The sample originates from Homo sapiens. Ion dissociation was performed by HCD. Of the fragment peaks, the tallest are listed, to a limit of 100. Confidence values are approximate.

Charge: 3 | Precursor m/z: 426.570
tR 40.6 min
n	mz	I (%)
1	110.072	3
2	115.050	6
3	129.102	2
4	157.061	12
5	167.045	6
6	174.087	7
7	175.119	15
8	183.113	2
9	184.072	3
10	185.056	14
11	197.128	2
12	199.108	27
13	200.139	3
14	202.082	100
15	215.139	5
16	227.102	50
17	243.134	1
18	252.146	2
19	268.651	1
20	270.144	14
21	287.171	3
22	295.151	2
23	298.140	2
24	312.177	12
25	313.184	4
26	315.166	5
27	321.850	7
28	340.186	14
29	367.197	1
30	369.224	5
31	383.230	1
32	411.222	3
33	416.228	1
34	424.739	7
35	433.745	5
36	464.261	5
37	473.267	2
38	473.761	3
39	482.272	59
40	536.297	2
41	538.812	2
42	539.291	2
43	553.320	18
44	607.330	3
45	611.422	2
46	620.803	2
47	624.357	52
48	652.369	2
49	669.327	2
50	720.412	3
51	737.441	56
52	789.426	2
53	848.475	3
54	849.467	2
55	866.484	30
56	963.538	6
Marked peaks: 110.072 Imm-H, 174.087 a2, 175.119 y1, 184.072 b2-H2O, 185.056 b2-NH3, 199.108 int. PE-CO, 202.082 b2, 215.139 int. EI-CO, 227.102 int. PE, 243.134 int. EI, 268.651 y4-NH3(2+), 287.171 a3, 295.151 y2-NH3, 298.140 b3-NH3, 312.177 y2, 313.184 int. IAQ, 315.166 b3, 321.850 y8(3+), 340.186 int. IPE, 369.224 y6(2+), 411.222 int. PEIA, 424.739 y7-H2O(2+), 433.745 y7(2+), 473.267 y8-H2O(2+), 473.761 y8-NH3(2+), 482.272 y8(2+), 536.297 y4-NH3, 538.812 y9(2+), 553.320 y4, 607.330 y5-NH3, 624.357 y5, 652.369 int. PEIAQL, 720.412 y6-NH3, 737.441 y6, 848.475 y7-H2O, 866.484 y7, 963.538 y8
Ranked matches:
1. SNIPEIAQLHR | very high, 99%
Matched intensity: 89%
Protein match: Pleckstrin homology domain-containing family G member 5 (PLEKHG5, O94827)
Residues: 385-395
Species: Homo sapiens
Observed mass: 1276.688 Da
Order not shown by the fragments: S1-N2, Q8-L9